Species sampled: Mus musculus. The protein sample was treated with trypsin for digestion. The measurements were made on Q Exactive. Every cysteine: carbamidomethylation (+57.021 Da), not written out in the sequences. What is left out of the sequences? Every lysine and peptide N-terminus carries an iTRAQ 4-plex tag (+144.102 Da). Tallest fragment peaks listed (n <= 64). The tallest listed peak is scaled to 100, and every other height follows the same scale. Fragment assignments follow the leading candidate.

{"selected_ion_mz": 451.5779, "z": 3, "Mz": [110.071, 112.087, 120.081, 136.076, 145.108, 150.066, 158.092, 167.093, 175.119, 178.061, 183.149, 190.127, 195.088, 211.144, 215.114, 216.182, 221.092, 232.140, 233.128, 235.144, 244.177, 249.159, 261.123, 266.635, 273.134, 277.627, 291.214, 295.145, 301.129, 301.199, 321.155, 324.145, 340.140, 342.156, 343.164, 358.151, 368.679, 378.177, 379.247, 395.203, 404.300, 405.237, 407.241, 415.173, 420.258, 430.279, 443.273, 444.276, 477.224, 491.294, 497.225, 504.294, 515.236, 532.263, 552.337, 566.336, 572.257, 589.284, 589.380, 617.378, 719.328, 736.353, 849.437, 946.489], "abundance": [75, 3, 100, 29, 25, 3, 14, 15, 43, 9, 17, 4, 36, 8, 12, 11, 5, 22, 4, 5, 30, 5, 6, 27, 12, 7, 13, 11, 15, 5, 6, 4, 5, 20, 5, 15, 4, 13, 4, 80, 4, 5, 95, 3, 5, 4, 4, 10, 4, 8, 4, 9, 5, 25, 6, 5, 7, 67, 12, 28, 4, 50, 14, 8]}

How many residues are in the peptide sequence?
Peptide length = 10 residues.

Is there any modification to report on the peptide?
No reportable modification.

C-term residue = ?
Residue: arginine (R).

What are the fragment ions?
- 175.119: y1
- 232.140: y2
- 395.203: y3
- 532.263: y4
- 266.635: y4++
- 589.284: y5
- 295.145: y5++
- 736.353: y6
- 368.679: y6++
- 849.437: y7
- 946.489: y8
- 244.177: b1
- 407.241: b2
- 504.294: b3
- 617.378: b4
- 158.092: y1-NH3
- 215.114: y2-NH3
- 378.177: y3-NH3
- 515.236: y4-NH3
- 572.257: y5-NH3
- 719.328: y6-NH3
- 216.182: a1
- 379.247: a2
- 589.380: a4
- 167.093: internal GH-CO
- 183.149: internal PL-CO
- 195.088: internal GH
- 211.144: internal PL
- 221.092: internal YG
- 233.128: internal YP-CO
- 261.123: internal YP
- 273.134: internal HY-CO
- 301.129: internal HY
- 342.156: internal FGH
- 358.151: internal GHY
- 415.173: internal GHYG
- 110.071: imm. H
- 112.087: imm. R-NH3
- 120.081: imm. F
- 136.076: imm. Y
- 145.108: tag ion

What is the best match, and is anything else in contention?
VYPLFGHYGR 99%

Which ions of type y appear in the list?
y1, y2, y3, y4, y5, y6, y7 and y8.